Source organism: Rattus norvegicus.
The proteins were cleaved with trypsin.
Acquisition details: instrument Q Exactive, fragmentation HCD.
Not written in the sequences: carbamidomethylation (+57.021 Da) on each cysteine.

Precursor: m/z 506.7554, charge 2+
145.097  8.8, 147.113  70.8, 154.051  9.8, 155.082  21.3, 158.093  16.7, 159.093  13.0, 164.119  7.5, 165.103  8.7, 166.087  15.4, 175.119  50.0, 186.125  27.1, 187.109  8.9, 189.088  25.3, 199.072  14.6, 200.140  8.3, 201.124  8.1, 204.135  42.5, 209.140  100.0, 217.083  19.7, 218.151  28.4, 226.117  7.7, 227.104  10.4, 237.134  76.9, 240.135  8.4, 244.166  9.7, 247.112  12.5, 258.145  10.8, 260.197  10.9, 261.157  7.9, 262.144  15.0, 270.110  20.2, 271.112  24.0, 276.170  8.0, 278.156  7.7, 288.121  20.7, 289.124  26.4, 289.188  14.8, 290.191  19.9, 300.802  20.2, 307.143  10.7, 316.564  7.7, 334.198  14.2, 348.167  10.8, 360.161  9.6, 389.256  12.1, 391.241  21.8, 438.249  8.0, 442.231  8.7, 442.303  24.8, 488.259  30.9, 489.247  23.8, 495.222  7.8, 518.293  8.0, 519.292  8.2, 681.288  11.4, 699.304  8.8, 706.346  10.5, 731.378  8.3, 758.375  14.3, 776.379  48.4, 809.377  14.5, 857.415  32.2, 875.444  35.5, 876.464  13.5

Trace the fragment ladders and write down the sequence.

With a charge of 2+, the precursor at m/z 506.7554 amounts to 1011.496 Da as a neutral molecule.

The y series is read from the C-terminus and starts from water plus a proton (19.018):
y1 147.113: +128.095 = K
y2 204.135: +57.022 = G
y4 389.256: +185.121 = a gap consistent with G + K
y5 518.293: +129.037 = E
y7 776.379: +258.086 = tentatively E + E
y8 875.444: +99.065 = V
Mass difference, last y ion to MH+: 137.06 = H

b ions, from the N-terminus, starting at a proton (1.007):
b2 237.134: +236.127 = a gap consistent with H + V
b4 495.222: +258.088 = tentatively E + E
b(n) 681.288: +186.066 = a gap consistent with W, or A + D, or E + G
b(n) 809.377: +128.089 = K
From the last b ion up to MH+ less water: 185.12 = a gap consistent with G + K

Joining the ladders at b 681.288 and y 389.256: 57.03 = G

Putting the steps together: HV[258.088 Da]EGKGK. This is not a full sequence.

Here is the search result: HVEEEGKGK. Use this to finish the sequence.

EE weighs 258.085, for the gap of 258.088.
The peptide's calculated mass is 1011.499 Da.

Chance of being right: 99%
Assigned peaks:
209.140	a2
237.134	b2
147.113	y1
776.379	y7
204.135	y2
875.444	y8
186.125	y2-H2O
809.377	b7
758.375	y7-H2O
389.256	y4
681.288	b6
348.167	b3-H2O
187.109	y2-NH3
518.293	y5
495.222	b4